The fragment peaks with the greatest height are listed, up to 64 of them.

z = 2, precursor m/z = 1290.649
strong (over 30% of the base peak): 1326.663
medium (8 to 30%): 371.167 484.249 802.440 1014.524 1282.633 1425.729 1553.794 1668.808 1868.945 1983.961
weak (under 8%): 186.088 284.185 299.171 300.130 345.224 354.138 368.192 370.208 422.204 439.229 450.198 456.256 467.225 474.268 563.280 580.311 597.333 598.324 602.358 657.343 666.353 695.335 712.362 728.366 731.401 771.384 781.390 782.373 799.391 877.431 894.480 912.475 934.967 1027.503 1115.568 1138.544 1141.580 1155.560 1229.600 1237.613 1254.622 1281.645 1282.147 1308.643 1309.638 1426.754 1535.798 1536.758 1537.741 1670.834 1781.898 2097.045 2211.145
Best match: NANALLDSLDQVPNTPDAEKEGLR
Confidence in the match: 99%
Modifications: none; Formula: C108H178N32O41; Calculated mass: 2579.2827 Da; Cleavages seen: 19 of 23; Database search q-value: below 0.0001; Protein match: Lipoprotein (MXAN_4747, Q1D364); Residues: 119-142
Annotated peaks: 186.088 -> b2, 299.171 -> internal NAL, 300.130 -> b3, 345.224 -> y3, 354.138 -> b4-NH3, 370.208 -> internal ANAL, 371.167 -> b4, 439.229 -> internal QVPN, 456.256 -> y4-H2O, 467.225 -> b5-NH3, 474.268 -> y4, 484.249 -> b5, 580.311 -> b6-NH3, 597.333 -> b6, 602.358 -> y5, 695.335 -> b7-NH3, 712.362 -> b7, 731.401 -> y6, 781.390 -> b8-H2O, 782.373 -> b8-NH3, 799.391 -> b8, 802.440 -> y7, 912.475 -> b9, 934.967 -> y17^2, 1014.524 -> y9, 1027.503 -> b10, 1115.568 -> y10, 1138.544 -> b11-NH3, 1155.560 -> b11, 1229.600 -> y11, 1237.613 -> b12-NH3, 1254.622 -> b12, 1281.645 -> prec-H2O^2, 1282.147 -> prec-NH3^2, 1308.643 -> y12-H2O, 1309.638 -> y12-NH3, 1326.663 -> y12, 1425.729 -> y13, 1536.758 -> y14-NH3, 1553.794 -> y14, 1668.808 -> y15, 1781.898 -> y16, 1868.945 -> y17, 1983.961 -> y18, 2097.045 -> y19

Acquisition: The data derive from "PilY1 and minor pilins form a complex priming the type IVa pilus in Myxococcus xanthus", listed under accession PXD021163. Source species: Myxococcus xanthus DK 1622. Sample conditions: strain: DK1622 derivative. Peptides were produced with trypsin as the protease. Acquired on Q Exactive.